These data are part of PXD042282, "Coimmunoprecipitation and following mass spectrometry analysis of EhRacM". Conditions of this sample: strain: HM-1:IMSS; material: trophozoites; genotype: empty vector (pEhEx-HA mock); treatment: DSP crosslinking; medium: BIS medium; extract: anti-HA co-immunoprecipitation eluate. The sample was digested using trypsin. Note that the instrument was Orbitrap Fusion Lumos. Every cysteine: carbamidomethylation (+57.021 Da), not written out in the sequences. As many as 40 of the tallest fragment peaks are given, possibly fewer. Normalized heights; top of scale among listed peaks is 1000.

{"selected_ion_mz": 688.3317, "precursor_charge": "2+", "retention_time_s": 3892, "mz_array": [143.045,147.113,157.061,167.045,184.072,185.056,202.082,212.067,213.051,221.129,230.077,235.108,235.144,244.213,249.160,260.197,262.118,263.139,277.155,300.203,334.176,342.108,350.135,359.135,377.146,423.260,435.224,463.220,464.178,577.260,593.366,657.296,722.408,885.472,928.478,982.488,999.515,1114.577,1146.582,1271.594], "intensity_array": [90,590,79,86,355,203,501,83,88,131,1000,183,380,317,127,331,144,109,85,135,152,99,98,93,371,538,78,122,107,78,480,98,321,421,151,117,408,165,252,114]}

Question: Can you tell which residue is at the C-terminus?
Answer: Lysine, i.e. K.

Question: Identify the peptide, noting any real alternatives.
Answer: NDFNYEGIYLK
Probability correct: 99%

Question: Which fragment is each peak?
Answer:
m/z 147.113: y1
m/z 260.197: y2
m/z 423.260: y3
m/z 593.366: y5
m/z 722.408: y6
m/z 885.472: y7
m/z 999.515: y8
m/z 1146.582: y9
m/z 230.077: b2
m/z 377.146: b3
m/z 982.488: y8-NH3
m/z 212.067: b2-H2O
m/z 213.051: b2-NH3
m/z 359.135: b3-H2O
m/z 202.082: a2
m/z 249.160: int. IY-CO
m/z 262.118: int. FN
m/z 277.155: int. IY
m/z 334.176: int. GIY
m/z 350.135: int. YEG
m/z 463.220: int. YEGI
m/z 464.178: int. NYEG

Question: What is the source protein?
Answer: Dolichyl-diphosphooligosaccharide--protein glycosyltransferase subunit 1 (EHI_093790, C4LYH0), residues 229 to 239; number of other genes with the same peptide: 1.

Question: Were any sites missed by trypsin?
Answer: No site was missed.

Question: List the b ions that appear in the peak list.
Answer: b2 and b3.